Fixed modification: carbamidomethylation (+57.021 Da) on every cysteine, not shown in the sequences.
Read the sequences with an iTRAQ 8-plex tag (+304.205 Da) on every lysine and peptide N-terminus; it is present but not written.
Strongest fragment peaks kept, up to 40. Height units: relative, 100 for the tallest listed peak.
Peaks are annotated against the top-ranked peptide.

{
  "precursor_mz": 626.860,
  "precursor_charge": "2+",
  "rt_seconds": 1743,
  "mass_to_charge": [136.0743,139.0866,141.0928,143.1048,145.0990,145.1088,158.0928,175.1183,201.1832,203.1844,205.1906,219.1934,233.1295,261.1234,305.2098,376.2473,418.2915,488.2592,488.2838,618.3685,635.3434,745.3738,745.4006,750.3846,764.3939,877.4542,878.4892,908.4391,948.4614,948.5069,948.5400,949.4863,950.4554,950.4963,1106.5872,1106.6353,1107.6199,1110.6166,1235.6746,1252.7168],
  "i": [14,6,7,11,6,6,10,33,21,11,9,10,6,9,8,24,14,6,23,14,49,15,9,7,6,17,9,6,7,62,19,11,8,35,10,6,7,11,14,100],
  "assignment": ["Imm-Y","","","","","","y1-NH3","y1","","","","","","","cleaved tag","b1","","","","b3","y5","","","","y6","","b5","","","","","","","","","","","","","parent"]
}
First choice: ALEPYISR
Confidence: confident, 99%
Modified residues: only the fixed ones
Formula: C50[13C]7H93N14[15N]O16
Bonds covered: 5 of 7
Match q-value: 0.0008
From protein: Collagen IV NC1 domain-containing protein (COL4A3, A0ABI7ZXJ9)
Taxon: Felis catus
Residues the ladder does not order: P4-Y5, I6-S7

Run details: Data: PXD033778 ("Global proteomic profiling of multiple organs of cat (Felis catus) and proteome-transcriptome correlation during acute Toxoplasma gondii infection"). Organism: Felis catus. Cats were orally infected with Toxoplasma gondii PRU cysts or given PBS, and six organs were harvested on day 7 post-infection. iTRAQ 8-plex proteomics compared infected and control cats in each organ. Sample conditions: time: 7 days post-infection. Proteolysis: trypsin. Data acquired on TripleTOF 5600.